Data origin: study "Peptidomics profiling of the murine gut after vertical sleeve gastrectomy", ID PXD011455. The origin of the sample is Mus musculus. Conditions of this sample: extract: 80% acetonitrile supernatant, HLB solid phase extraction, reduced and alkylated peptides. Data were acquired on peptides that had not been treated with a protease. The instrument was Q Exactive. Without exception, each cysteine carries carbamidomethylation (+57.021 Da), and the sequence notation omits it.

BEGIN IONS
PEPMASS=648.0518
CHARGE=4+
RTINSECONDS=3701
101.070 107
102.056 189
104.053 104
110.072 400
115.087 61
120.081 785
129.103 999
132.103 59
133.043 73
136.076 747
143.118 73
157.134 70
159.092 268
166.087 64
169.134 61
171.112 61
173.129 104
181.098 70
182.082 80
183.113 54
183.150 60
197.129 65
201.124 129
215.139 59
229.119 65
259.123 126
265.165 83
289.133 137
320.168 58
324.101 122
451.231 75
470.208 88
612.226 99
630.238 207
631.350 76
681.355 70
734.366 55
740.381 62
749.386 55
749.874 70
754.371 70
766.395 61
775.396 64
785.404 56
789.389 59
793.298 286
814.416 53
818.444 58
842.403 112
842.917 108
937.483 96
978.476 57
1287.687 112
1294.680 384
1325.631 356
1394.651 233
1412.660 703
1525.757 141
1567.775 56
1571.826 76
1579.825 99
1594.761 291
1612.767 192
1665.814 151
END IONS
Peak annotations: [(120.081, "Imm-F"), (133.043, "Imm-C(cam)"), (136.076, "Imm-Y"), (143.118, "int GI-CO"), (159.092, "Imm-W"), (171.112, "int GI"), (173.129, "int SI-CO"), (182.082, "y1"), (183.113, "int SI-H2O"), (201.124, "int SI"), (289.133, "int CK"), (320.168, "b2"), (324.101, "y2-H2O"), (470.208, "y3"), (612.226, "y4-H2O"), (630.238, "y4"), (754.371, "b13-H2O²⁺"), (793.298, "y5"), (842.403, "b15²⁺"), (937.483, "b8"), (1325.631, "b11"), (1394.651, "b12-H2O"), (1412.660, "b12"), (1525.757, "b13"), (1594.761, "b14-H2O"), (1612.767, "b14"), (1665.814, "b15-H2O")]
Best hit: YRKGIFGDWSDSISALYCKCY 0.99
Theoretical neutral mass: 2588.1828 Da
Intensity explained: 57%
Bond coverage: 11 of 20
Order taken from the database: Y1-R2, K3-D8, W9-D11, K19-C20